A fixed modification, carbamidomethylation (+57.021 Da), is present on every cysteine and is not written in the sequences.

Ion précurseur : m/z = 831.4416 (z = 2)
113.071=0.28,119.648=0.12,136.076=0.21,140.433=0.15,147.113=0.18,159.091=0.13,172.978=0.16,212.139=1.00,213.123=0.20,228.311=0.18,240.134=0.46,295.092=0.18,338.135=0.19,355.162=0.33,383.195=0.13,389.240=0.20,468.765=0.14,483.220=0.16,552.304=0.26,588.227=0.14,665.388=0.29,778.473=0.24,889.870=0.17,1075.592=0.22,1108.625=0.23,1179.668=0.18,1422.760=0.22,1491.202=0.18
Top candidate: (+26)-NVDQASGSVLLYLEK
Estimated confidence: moderate
Precursor neutral mass: 1660.869 Da
Explained peaks:
- 113.071: a1+
- 136.076: immonium Y
- 147.113: y1+
- 212.139: a2+
- 240.134: b2+
- 338.135: b3-NH3+
- 355.162: b3+
- 389.240: y3+
- 483.220: b4+
- 552.304: y4+
- 665.388: y5+
- 778.473: y6+
- 1108.625: y10+
- 1179.668: y11+
- 1422.760: y13+

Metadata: Enzyme: trypsin. Source instrument: Q Exactive.